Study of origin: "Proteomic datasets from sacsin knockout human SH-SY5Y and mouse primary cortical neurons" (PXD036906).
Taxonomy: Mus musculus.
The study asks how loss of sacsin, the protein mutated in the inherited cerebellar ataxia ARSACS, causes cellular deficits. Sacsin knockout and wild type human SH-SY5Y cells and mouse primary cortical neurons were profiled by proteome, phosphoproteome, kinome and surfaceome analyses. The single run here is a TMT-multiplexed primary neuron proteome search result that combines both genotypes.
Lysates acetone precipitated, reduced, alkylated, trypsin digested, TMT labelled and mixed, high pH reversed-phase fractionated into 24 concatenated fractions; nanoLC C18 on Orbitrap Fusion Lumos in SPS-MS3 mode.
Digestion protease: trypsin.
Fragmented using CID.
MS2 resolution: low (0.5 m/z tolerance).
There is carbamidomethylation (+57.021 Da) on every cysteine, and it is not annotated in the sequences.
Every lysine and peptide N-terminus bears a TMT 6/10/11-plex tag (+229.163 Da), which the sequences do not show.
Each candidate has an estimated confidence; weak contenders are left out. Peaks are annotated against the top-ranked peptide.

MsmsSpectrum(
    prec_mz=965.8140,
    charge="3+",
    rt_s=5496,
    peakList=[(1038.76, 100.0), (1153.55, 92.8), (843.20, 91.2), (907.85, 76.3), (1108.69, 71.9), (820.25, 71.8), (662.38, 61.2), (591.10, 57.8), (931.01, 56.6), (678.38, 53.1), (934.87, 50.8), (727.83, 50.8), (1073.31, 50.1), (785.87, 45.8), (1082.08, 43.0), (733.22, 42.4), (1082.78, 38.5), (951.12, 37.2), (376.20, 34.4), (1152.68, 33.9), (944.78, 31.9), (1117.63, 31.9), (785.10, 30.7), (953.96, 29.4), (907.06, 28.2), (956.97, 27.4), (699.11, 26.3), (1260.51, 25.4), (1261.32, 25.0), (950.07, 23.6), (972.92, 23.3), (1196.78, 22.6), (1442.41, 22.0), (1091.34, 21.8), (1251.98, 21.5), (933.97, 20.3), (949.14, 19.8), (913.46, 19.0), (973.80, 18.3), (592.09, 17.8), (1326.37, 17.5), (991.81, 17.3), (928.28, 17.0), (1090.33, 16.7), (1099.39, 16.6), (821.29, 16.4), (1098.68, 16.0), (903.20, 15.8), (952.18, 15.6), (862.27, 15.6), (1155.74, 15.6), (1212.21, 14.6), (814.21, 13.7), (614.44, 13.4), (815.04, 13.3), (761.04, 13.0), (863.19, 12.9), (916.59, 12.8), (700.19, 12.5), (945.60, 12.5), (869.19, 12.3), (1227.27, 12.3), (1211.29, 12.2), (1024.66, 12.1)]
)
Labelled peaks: 376.20 -> y1 +K, 591.10 -> y3 +SQ, 662.38 -> y4 +A, 733.22 -> y5 +A, 820.25 -> y6 +S, 951.12 -> y7 +M, 1211.29 -> y9 +EM, 1326.37 -> y10 +D, 903.20 -> y14++, 1099.39 -> y17++ +YVE, 814.21 -> y19+++ +QD, 699.11 -> b4, 862.27 -> b5 +Y, 1090.33 -> b7 +VE, 1227.27 -> b8 +H, 614.44 -> b8++, 678.38 -> b9++ +Q, 727.83 -> b10++ +V, 785.87 -> b11++ +D, 843.20 -> b12++ +D, 907.85 -> b13++ +E, 972.92 -> b14++ +M, 1038.76 -> b15++ +M, 1082.08 -> b16++ +S, 1117.63 -> b17++ +A, 1152.68 -> b18++ +A, 1196.78 -> b19++ +S, 1260.51 -> b20++ +Q, 592.09 -> y3 isotope, 700.19 -> b4 isotope, 821.29 -> y6 isotope, 952.18 -> y7 isotope
Best hit: ILQDYVEHQVDDEMMSAASQK
Est. probability: 99%
PTMs: only the fixed ones; Formula: C118[13C]8H201N29[15N]2O42S2; Precursor error: +0.2 ppm; Matched intensity: 56%; Bond coverage: 17 of 20; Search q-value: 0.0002; From protein: Asparagine synthetase [glutamine-hydrolyzing] (Asns, Q61024); Position in protein: 484-504; Stretches of unproven order: I1-L2, Q3-D4, V6-E7